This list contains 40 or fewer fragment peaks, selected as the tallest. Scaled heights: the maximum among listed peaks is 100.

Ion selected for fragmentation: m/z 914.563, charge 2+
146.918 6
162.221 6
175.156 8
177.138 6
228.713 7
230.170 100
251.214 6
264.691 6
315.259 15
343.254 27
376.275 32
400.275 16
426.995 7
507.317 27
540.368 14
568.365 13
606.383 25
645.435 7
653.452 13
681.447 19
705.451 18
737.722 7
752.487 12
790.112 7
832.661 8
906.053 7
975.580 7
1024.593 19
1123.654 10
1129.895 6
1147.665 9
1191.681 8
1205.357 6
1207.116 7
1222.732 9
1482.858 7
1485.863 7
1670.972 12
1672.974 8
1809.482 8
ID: (+229.16)-LGPALATGNVVVMK(+229.16)
Confidence: confident
PTMs: a TMT 6/10/11-plex tag on the N-terminus and a TMT 6/10/11-plex tag on K14 | Elemental formula: C77[13C]8H148N18[15N]2O21S | Matched intensity: 72% | Species: Oryctolagus cuniculus | Order not shown by the fragments: P3-A4, G8-N9
Fragment assignments:
146.918 6 unknown
162.221 6 unknown
175.156 8 unknown
177.138 6 unknown
228.713 7 unknown
230.170 100 whole tag
251.214 6 unknown
264.691 6 unknown
315.259 15 a1
343.254 27 b1
376.275 32 y1
400.275 16 b2
426.995 7 unknown
507.317 27 y2
540.368 14 a4
568.365 13 b4
606.383 25 y3
645.435 7 unknown
653.452 13 a5
681.447 19 b5
705.451 18 y4
737.722 7 unknown
752.487 12 b6
790.112 7 unknown
832.661 8 unknown
906.053 7 precursor-17^2
975.580 7 y7
1024.593 19 b9
1123.654 10 unknown
1129.895 6 unknown
1147.665 9 y9
1191.681 8 unknown
1205.357 6 unknown
1207.116 7 unknown
1222.732 9 b11
1482.858 7 unknown
1485.863 7 y13
1670.972 12 unknown
1672.974 8 unknown
1809.482 8 unknown

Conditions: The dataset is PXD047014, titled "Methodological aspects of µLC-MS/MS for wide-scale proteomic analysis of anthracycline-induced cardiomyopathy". Sample from Oryctolagus cuniculus. The digestion used trypsin. Instrument = Q Exactive; fragmentation = HCD.